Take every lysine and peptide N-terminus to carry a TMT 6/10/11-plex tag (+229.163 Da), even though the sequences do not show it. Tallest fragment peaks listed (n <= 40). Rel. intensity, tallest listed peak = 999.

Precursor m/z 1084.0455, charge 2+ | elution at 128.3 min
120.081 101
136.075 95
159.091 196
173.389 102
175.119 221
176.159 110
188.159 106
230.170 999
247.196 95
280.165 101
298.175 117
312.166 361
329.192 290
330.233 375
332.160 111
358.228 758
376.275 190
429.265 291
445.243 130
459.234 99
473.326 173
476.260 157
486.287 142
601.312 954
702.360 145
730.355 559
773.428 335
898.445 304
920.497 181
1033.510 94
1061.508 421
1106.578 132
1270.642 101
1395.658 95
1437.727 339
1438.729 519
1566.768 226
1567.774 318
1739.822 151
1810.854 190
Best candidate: QAGDEPAYWFPSLFPGR
Certainty: almost certain, 99%
Mods: only the fixed ones
Chemical formula: C100[13C]4H144N23[15N]O27
Theoretical neutral mass: 2166.0737 Da
Cleavages seen: 12 of 16
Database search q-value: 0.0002
From protein: Vacuolar-sorting protein SNF8 (lsn, Q9VD72)
Location: 230-246
Precursor neutral mass: 2166.076 Da
Order not shown by the fragments: P6-A7, P11-L13, P15-G16
Fragment assignments: 120.081 -> imm(F) | 136.075 -> imm(Y) | 159.091 -> imm(W) | 175.119 -> y1 | 230.170 -> intact tag | 280.165 -> internal PSL-H2O | 298.175 -> internal PSL | 312.166 -> y3-NH3 | 329.192 -> y3 | 330.233 -> a1 | 332.160 -> internal PAY | 358.228 -> b1 | 429.265 -> b2 | 445.243 -> internal FPSL | 459.234 -> y4-NH3 | 476.260 -> y4 | 486.287 -> b3 | 601.312 -> b4 | 702.360 -> a5 | 730.355 -> b5 | 773.428 -> y7 | 898.445 -> b7 | 920.497 -> y8 | 1033.510 -> a8 | 1061.508 -> b8 | 1106.578 -> y9 | 1437.727 -> y12 | 1438.729 -> y12 isotope | 1566.768 -> y13 | 1567.774 -> y13 isotope

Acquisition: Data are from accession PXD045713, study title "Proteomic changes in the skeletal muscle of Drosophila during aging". Sample from Drosophila melanogaster. Conditions of this sample: run type: fraction series; strain: w1118; material: thorax (skeletal muscle), male; mixed conditions: age 1 week and 8 weeks; fraction: 2. Digestion was done with trypsin. The peptide ions were fragmented by HCD; the mass spectrometer was Orbitrap Fusion.